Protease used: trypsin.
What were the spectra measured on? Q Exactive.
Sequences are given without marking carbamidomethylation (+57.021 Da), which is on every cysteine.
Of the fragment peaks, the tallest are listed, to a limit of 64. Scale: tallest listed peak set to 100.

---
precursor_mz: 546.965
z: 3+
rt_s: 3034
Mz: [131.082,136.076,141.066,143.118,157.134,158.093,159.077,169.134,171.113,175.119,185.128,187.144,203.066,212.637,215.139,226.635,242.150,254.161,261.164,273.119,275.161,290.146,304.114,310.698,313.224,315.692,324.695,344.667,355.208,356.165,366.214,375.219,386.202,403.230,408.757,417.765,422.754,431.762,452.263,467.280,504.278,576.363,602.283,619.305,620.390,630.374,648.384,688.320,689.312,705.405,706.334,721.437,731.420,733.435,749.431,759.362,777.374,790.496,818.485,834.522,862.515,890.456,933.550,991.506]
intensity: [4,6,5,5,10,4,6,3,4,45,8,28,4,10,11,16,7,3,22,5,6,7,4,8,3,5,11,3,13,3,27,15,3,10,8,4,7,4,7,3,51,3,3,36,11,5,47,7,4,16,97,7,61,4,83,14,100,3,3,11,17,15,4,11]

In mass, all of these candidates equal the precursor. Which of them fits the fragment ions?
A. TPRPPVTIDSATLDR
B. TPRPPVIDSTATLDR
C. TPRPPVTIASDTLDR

C

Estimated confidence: secure, 99%
Assignments:
175.119,y1
290.146,y2
403.230,y3
504.278,y4
619.305,y5
706.334,y6
777.374,y7
890.456,y8
991.506,y9
355.208,b3
452.263,b4
226.635,b4²⁺
275.161,b5²⁺
648.384,b6
324.695,b6²⁺
749.431,b7
375.219,b7²⁺
862.515,b8
431.762,b8²⁺
933.550,b9
467.280,b9²⁺
158.093,y1-NH3
273.119,y2-NH3
386.202,y3-NH3
602.283,y5-NH3
688.320,y6-H2O
689.312,y6-NH3
344.667,y6-H2O²⁺
759.362,y7-H2O
630.374,b6-H2O
315.692,b6-H2O²⁺
731.420,b7-H2O
366.214,b7-H2O²⁺
422.754,b8-H2O²⁺
171.113,a2
620.390,a6
721.437,a7
834.522,a8
131.082,internal AS-CO
141.066,internal AS-H2O
157.134,internal IA-CO
159.077,internal AS
185.128,internal IA
187.144,internal TI-CO
203.066,internal SD
215.139,internal TI
254.161,internal PR
304.114,internal SDT